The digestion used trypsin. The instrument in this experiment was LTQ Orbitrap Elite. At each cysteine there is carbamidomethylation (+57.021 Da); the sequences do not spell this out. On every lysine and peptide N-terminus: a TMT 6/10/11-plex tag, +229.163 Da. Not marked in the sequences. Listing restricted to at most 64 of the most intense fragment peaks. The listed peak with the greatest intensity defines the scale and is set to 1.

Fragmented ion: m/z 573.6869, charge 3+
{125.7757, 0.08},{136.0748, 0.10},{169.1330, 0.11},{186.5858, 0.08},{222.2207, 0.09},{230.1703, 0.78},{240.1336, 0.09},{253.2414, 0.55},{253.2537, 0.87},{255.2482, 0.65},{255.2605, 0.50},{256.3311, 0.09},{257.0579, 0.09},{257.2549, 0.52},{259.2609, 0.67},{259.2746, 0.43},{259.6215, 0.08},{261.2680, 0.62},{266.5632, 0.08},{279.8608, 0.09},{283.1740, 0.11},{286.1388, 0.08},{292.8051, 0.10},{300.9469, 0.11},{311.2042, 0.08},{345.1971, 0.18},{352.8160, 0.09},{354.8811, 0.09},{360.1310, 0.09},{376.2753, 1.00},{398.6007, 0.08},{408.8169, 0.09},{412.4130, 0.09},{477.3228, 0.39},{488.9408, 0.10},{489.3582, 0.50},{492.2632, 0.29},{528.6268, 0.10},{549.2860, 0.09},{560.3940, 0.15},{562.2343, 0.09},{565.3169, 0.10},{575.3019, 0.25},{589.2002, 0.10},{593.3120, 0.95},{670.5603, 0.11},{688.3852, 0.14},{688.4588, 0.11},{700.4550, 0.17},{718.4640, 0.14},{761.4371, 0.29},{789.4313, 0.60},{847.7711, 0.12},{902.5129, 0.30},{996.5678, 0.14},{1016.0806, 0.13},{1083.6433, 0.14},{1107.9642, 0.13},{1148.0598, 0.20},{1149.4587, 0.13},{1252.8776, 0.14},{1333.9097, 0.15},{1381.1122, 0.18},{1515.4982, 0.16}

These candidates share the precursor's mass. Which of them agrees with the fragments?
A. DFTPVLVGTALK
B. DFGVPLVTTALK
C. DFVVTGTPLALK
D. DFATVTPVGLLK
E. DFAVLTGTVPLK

Option A: DFTPVLVGTALK. Tally of matched b and y ions: 9 for A, 6 for B, 5 for C, 4 for D and 4 for E.

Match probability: 99%
Interpreted peaks: [(230.1703, "tag ion"), (345.1971, "b1"), (376.2753, "y1"), (489.3582, "y2"), (492.2632, "b2"), (560.3940, "y3"), (565.3169, "a3"), (575.3019, "b3-H2O"), (593.3120, "b3"), (700.4550, "y5-H2O"), (718.4640, "y5"), (761.4371, "a5"), (789.4313, "b5"), (902.5129, "b6")]